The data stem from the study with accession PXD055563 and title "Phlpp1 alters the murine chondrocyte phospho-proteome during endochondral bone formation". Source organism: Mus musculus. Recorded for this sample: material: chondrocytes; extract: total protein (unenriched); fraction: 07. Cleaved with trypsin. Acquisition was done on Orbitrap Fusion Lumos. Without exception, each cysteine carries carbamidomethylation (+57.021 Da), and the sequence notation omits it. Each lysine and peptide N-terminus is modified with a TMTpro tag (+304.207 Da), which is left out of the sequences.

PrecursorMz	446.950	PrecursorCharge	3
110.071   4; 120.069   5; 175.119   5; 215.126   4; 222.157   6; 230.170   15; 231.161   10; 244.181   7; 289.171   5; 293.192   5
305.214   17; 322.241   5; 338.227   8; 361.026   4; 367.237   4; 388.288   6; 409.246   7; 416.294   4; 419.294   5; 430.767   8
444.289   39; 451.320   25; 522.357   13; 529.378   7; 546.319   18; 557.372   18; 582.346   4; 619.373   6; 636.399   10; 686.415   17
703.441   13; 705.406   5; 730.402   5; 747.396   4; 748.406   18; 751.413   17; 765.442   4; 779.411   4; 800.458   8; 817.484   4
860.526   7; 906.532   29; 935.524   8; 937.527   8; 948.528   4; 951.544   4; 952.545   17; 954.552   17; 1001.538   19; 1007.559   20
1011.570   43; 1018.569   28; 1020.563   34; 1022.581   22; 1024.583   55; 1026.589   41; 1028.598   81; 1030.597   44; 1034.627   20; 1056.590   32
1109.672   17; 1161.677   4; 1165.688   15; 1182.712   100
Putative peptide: RLGDAAK (0.90)
PTMs: only the fixed ones | Calculated monoisotopic mass: 1337.8276 Da | Explained intensity: 10% | Measured neutral mass: 1337.828 Da
Ion assignments:
110.071   4 = n/a; 120.069   5 = n/a; 175.119   5 = n/a; 215.126   4 = n/a; 222.157   6 = n/a; 230.170   15 = n/a; 231.161   10 = b1++; 244.181   7 = n/a; 289.171   5 = n/a; 293.192   5 = n/a
305.214   17 = cleaved tag; 322.241   5 = n/a; 338.227   8 = n/a; 361.026   4 = n/a; 367.237   4 = n/a; 388.288   6 = n/a; 409.246   7 = b5++; 416.294   4 = n/a; 419.294   5 = n/a; 430.767   8 = n/a
444.289   39 = n/a; 451.320   25 = y1; 522.357   13 = y2; 529.378   7 = n/a; 546.319   18 = n/a; 557.372   18 = b2-NH3; 582.346   4 = n/a; 619.373   6 = n/a; 636.399   10 = n/a; 686.415   17 = n/a
703.441   13 = n/a; 705.406   5 = n/a; 730.402   5 = n/a; 747.396   4 = n/a; 748.406   18 = n/a; 751.413   17 = n/a; 765.442   4 = y5; 779.411   4 = n/a; 800.458   8 = b5-NH3; 817.484   4 = b5
860.526   7 = n/a; 906.532   29 = n/a; 935.524   8 = n/a; 937.527   8 = n/a; 948.528   4 = n/a; 951.544   4 = n/a; 952.545   17 = n/a; 954.552   17 = n/a; 1001.538   19 = n/a; 1007.559   20 = n/a
1011.570   43 = n/a; 1018.569   28 = n/a; 1020.563   34 = n/a; 1022.581   22 = n/a; 1024.583   55 = n/a; 1026.589   41 = n/a; 1028.598   81 = n/a; 1030.597   44 = n/a; 1034.627   20 = n/a; 1056.590   32 = n/a
1109.672   17 = n/a; 1161.677   4 = n/a; 1165.688   15 = n/a; 1182.712   100 = n/a